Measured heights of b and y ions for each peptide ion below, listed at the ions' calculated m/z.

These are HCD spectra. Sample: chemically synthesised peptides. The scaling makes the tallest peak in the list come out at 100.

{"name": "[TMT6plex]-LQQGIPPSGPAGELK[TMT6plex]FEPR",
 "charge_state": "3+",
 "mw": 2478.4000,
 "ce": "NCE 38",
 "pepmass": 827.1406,
 "mz_values": [175.119, 272.172, 343.254, 401.214, 471.313, 509.816, 548.283, 574.337, 599.371, 602.848, 638.367, 656.393, 686.893, 715.404, 758.920, 769.477, 807.446, 855.972, 866.530, 905.541, 912.514, 966.570, 1018.625, 1040.104, 1104.625, 1107.636, 1147.667, 1204.689, 1275.726, 1372.779, 1429.800, 1516.832, 1613.885, 1710.938],
 "intensity_values": [14, 88, 28, 2, 27, 6, 4, 1, 21, 3, 1, 100, 10, 11, 7, 92, 28, 90, 2, 3, 1, 3, 4, 2, 6, 2, 2, 5, 2, 4, 3, 3, 4, 6],
 "ann": ["y1", "y2", "b1", "y3", "b2", "y6 2+", "y4", "y7 2+", "b3", "y8 2+", "y9 2+", "b4", "y10 2+", "y11 2+", "y12 2+", "b5", "y13 2+", "y14 2+", "b6", "y5", "y15 2+", "b15 2+", "y6", "b16 2+", "b17 2+", "b9", "y7", "y8", "y9", "y10", "y11", "y12", "y13", "y14"]}

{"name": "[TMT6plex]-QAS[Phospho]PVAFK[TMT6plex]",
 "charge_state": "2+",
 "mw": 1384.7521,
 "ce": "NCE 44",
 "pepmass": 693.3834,
 "mz_values": [358.229, 376.276, 429.266, 523.344, 594.381, 693.450, 790.502],
 "intensity_values": [100, 71, 33, 35, 45, 6, 23],
 "ann": ["b1", "y1", "b2", "y2", "y3", "y4", "y5"]}

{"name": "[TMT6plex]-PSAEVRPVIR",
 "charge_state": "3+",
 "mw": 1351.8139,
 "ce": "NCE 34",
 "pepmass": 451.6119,
 "mz_values": [175.119, 242.666, 288.203, 320.716, 370.250, 387.271, 414.255, 435.256, 470.290, 483.782, 484.324, 485.292, 513.806, 533.316, 589.858, 614.335, 713.403],
 "intensity_values": [24, 5, 2, 1, 100, 1, 4, 12, 6, 1, 29, 11, 3, 13, 12, 43, 2],
 "ann": ["y1", "y4 2+", "y2", "y5 2+", "y6 2+", "y3", "b2", "b6 2+", "y8 2+", "b7 2+", "y4", "b3", "y9 2+", "b8 2+", "b9 2+", "b4", "b5"]}

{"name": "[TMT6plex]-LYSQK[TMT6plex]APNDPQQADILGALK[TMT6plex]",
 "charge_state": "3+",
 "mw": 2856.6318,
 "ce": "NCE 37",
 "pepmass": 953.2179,
 "mz_values": [343.254, 376.276, 489.360, 506.318, 539.837, 560.397, 575.355, 593.350, 617.418, 680.903, 691.914, 721.408, 730.502, 738.417, 786.943, 843.586, 850.972, 915.002, 950.520, 958.613, 1008.034, 1029.651, 1064.576, 1078.666, 1149.703, 1157.709, 1360.799, 1382.820, 1475.826],
 "intensity_values": [16, 26, 14, 7, 14, 8, 20, 4, 34, 8, 1, 4, 19, 100, 2, 11, 6, 4, 2, 7, 9, 6, 1, 5, 6, 3, 1, 10, 4],
 "ann": ["b1", "y1", "y2", "b2", "b5 2+", "y3", "b6 2+", "b3", "y4", "b8 2+", "y11 2+", "b4", "y5", "b9 2+", "b10 2+", "y6", "b11 2+", "b12 2+", "b13 2+", "y7", "b14 2+", "y8", "b15 2+", "b5", "b6", "y9", "b8", "y11", "b9"]}

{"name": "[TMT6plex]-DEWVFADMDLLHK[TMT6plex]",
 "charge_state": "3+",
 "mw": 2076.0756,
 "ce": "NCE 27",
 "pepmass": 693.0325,
 "mz_values": [257.171, 313.713, 345.197, 370.255, 376.276, 427.768, 474.240, 493.289, 513.335, 550.802, 586.321, 626.419, 659.855, 660.319, 709.389, 739.503, 759.387, 802.429, 851.411, 854.530, 906.456, 977.493, 1092.520, 1100.597, 1171.634, 1223.560, 1338.587, 1451.671, 1564.755],
 "intensity_values": [71, 24, 4, 21, 53, 8, 5, 28, 100, 5, 3, 27, 3, 14, 1, 6, 33, 2, 6, 6, 10, 8, 13, 1, 1, 1, 10, 4, 3],
 "ann": ["y2 2+", "y3 2+", "b1", "y4 2+", "y1", "y5 2+", "b2", "y6 2+", "y2", "y7 2+", "y8 2+", "y3", "y9 2+", "b3", "y10 2+", "y4", "b4", "y11 2+", "b12 2+", "y5", "b5", "b6", "b7", "y7", "y8", "b8", "b9", "b10", "b11"]}

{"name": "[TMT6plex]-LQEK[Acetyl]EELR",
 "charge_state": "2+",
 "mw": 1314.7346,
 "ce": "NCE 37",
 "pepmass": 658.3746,
 "mz_values": [175.119, 288.203, 343.254, 385.734, 417.246, 471.313, 546.288, 600.355, 716.394, 770.461, 845.436, 899.504, 973.495, 1028.546, 1141.630],
 "intensity_values": [86, 100, 35, 4, 18, 20, 4, 19, 10, 10, 2, 8, 3, 6, 2],
 "ann": ["y1", "y2", "b1", "b4 2+", "y3", "b2", "y4", "b3", "y5", "b4", "y6", "b5", "y7", "b6", "b7"]}

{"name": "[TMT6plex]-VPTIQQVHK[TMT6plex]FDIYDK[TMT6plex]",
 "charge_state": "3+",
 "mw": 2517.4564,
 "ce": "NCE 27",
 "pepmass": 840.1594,
 "mz_values": [329.239, 376.276, 767.450, 876.514, 1072.101, 1095.620],
 "intensity_values": [80, 40, 20, 40, 20, 100],
 "ann": ["b1", "y1", "y4", "b11 2+", "b14 2+", "y14 2+"]}

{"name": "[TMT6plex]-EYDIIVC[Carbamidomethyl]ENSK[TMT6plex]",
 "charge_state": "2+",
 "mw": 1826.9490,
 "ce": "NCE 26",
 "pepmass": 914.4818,
 "mz_values": [359.213, 376.276, 463.308, 522.276, 577.351, 637.303, 706.393, 750.387, 863.471, 866.424, 962.540, 965.492, 1078.576, 1122.570, 1191.661, 1251.613, 1306.687, 1365.656, 1452.688, 1469.751],
 "intensity_values": [26, 11, 9, 14, 20, 100, 14, 38, 52, 51, 41, 52, 37, 10, 66, 12, 18, 6, 6, 22],
 "ann": ["b1", "y1", "y2", "b2", "y3", "b3", "y4", "b4", "b5", "y5", "b6", "y6", "y7", "b7", "y8", "b8", "y9", "b9", "b10", "y10"]}

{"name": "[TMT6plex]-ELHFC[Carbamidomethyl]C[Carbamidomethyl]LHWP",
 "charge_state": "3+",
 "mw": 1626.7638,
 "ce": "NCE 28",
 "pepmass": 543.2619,
 "mz_values": [116.071, 302.150, 305.182, 359.213, 378.716, 439.209, 458.731, 472.297, 510.215, 538.746, 595.288, 609.356, 663.818, 756.424, 756.858, 872.354, 1019.423, 1189.570],
 "intensity_values": [12, 14, 13, 4, 4, 2, 5, 7, 3, 21, 23, 12, 100, 2, 7, 2, 2, 11],
 "ann": ["y1", "y2", "b3 2+", "b1", "b4 2+", "y3", "b5 2+", "b2", "y7 2+", "b6 2+", "b7 2+", "b3", "b8 2+", "b4", "b9 2+", "y6", "y7", "b7"]}

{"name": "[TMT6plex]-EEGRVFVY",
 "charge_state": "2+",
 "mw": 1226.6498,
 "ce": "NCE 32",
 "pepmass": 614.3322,
 "mz_values": [182.081, 281.150, 351.193, 359.213, 370.708, 400.727, 428.218, 474.261, 488.255, 523.795, 545.277, 701.378, 740.409, 800.446, 869.452, 947.515, 1046.583],
 "intensity_values": [22, 21, 64, 25, 3, 14, 1, 77, 31, 100, 7, 2, 29, 1, 19, 5, 2],
 "ann": ["y1", "y2", "b4 2+", "b1", "y6 2+", "b5 2+", "y3", "b6 2+", "b2", "b7 2+", "b3", "b4", "y6", "b5", "y7", "b6", "b7"]}

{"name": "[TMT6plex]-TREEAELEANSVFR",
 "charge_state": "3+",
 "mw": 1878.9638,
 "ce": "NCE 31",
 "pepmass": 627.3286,
 "mz_values": [175.119, 244.163, 308.684, 322.187, 373.206, 408.724, 421.256, 468.251, 473.246, 508.288, 529.788, 594.309, 622.331, 629.827, 686.849, 693.368, 730.365, 779.899, 822.410, 853.433, 935.495, 945.484, 1064.537, 1135.574, 1187.611, 1264.617],
 "intensity_values": [48, 8, 13, 12, 42, 13, 9, 3, 88, 21, 42, 100, 51, 49, 50, 80, 88, 38, 60, 36, 40, 15, 11, 23, 4, 7],
 "ann": ["y1", "b2 2+", "b3 2+", "y2", "b4 2+", "b5 2+", "y3", "y8 2+", "b6 2+", "y4", "b7 2+", "b8 2+", "y5", "b9 2+", "b10 2+", "y6", "b11 2+", "b12 2+", "y7", "b13 2+", "y8", "b6", "y9", "y10", "b8", "y11"]}

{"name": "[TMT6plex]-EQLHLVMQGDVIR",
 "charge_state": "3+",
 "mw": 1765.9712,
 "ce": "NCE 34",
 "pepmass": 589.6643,
 "mz_values": [175.119, 288.203, 359.213, 369.211, 387.271, 425.753, 475.287, 487.271, 502.298, 540.807, 559.320, 584.319, 600.355, 604.837, 687.378, 690.861, 737.414, 740.395, 818.419, 850.498, 917.487, 949.567, 1030.571, 1167.630],
 "intensity_values": [8, 1, 2, 100, 13, 38, 16, 17, 2, 3, 12, 2, 53, 2, 17, 6, 16, 1, 46, 3, 42, 2, 18, 1],
 "ann": ["y1", "y2", "b1", "b4 2+", "y3", "b5 2+", "b6 2+", "b2", "y4", "b7 2+", "y5", "y10 2+", "b3", "b8 2+", "y6", "b10 2+", "b4", "b11 2+", "y7", "b5", "y8", "b6", "y9", "y10"]}

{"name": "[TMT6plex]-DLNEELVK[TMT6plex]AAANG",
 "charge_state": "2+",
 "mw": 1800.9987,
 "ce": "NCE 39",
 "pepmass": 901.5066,
 "mz_values": [190.082, 345.197, 458.281, 572.324, 700.414, 701.367, 735.932, 760.451, 771.451, 806.969, 830.409, 859.520, 863.991, 943.493, 972.604, 1042.562, 1101.646, 1457.816],
 "intensity_values": [2, 100, 28, 23, 40, 27, 26, 17, 19, 5, 56, 7, 4, 38, 3, 23, 4, 2],
 "ann": ["y2", "b1", "b2", "b3", "b8 2+", "b4", "b9 2+", "y6", "b10 2+", "b11 2+", "b5", "y7", "b12 2+", "b6", "y8", "b7", "y9", "y12"]}

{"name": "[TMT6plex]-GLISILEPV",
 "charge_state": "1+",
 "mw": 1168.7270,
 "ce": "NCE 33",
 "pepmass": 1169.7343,
 "mz_values": [215.139, 287.192, 400.276, 513.360, 600.392, 713.476, 826.560, 955.603, 1052.655],
 "intensity_values": [7, 9, 43, 52, 92, 78, 80, 100, 2],
 "ann": ["y2", "b1", "b2", "b3", "b4", "b5", "b6", "b7", "b8"]}